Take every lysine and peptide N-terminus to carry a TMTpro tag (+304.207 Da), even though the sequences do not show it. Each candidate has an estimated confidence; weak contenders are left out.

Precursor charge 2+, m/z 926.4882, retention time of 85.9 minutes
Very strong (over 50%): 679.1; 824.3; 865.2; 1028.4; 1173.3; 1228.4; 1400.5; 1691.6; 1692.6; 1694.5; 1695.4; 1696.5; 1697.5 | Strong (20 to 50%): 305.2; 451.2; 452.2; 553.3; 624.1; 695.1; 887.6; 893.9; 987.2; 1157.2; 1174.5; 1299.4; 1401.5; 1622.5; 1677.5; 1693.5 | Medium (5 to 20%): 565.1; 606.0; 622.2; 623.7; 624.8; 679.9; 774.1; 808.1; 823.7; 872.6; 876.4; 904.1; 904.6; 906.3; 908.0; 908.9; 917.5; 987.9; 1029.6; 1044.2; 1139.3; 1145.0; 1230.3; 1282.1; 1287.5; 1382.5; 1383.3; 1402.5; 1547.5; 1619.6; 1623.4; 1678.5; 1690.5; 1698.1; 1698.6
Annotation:
451.2	y1+
565.1	y2+
622.2	y3+
679.1	y4+
865.2	y6+
1028.4	y7+
1157.2	y8+
1228.4	y9+
1299.4	y10+
1400.5	y11+
452.2	b1+
553.3	b2+
624.1	b3+
695.1	b4+
824.3	b5+
987.2	b6+
1044.2	b7+
1173.3	b8+
1230.3	b9+
1287.5	b10+
1139.3	y8-H2O+
1382.5	y11-H2O+
917.5	p-H2O++
Best match: FTAAEYGEGGNK (high, 99%)
Modified residues: only the fixed ones
Elemental formula: C70[13C]14H128N16[15N]4O26
Calculated monoisotopic mass: 1850.9660 Da
Matched intensity: 52%
Cleavages seen: 11 of 11
Taxon: Bacillus phage
Measured neutral mass: 1850.962 Da

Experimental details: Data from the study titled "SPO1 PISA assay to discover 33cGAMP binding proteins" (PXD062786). Sample source (organism): Bacillus phage SPO1. The proteins were cleaved with trypsin. Note that the data were acquired on Orbitrap Eclipse with CID fragmentation. Fragment m/z values are accurate only to about 0.5.